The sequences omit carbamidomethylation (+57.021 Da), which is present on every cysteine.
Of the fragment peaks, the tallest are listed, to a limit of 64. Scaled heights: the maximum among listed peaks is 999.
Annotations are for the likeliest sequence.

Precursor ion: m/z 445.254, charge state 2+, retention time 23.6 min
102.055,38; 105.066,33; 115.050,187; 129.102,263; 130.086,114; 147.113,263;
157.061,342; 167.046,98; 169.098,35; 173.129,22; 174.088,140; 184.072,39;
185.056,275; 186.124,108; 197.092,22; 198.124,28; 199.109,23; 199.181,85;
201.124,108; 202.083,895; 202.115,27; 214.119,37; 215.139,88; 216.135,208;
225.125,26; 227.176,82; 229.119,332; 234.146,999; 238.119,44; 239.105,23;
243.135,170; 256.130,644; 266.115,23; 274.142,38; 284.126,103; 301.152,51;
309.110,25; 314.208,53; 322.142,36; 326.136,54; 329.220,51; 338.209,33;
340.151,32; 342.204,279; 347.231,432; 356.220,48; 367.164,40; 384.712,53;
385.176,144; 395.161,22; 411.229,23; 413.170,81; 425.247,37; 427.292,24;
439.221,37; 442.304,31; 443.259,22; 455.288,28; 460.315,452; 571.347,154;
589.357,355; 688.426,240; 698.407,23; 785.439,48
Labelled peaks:
234.15,y2
202.08,b2
460.32,y4
347.23,y3
589.36,y5
229.12,int(VE)
342.20,int(VEL)
185.06,b2-17
129.10,y1-18
147.11,y1
688.43,y6
216.14,y2-18
243.14,int(EL)
571.35,y5-18
174.09,a2
130.09,y1-17
186.12,int(NV-28)
201.12,int(LS)
284.13,b3-17
215.14,int(EL-28)
199.18,int(LL-28)
227.18,int(LL)
413.17,b4-17
314.21,int(LLS)
301.15,b3
329.22,y3-18
356.22,int(ELL)
785.44,y7-17
184.07,b2-18
102.06,imm(E)
214.12,int(NV)
338.21,int(ELL-18)
442.30,y4-18
455.29,int(VELL)
225.13,int(EL-18)
173.13,int(LS-28)
Leading candidate: SNVELLSK, probability 99%
PTMs: none | Formula: C38H68N10O14 | Bond coverage: 6 of 7 | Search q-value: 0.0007 | Precursor neutral mass: 888.493 Da

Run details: Sample origin: Fusobacterium nucleatum subsp. nucleatum ATCC 23726. Sample conditions: strain: ATCC 23726. Proteolysis was carried out with trypsin. Note that the data were acquired on Orbitrap Fusion with HCD fragmentation.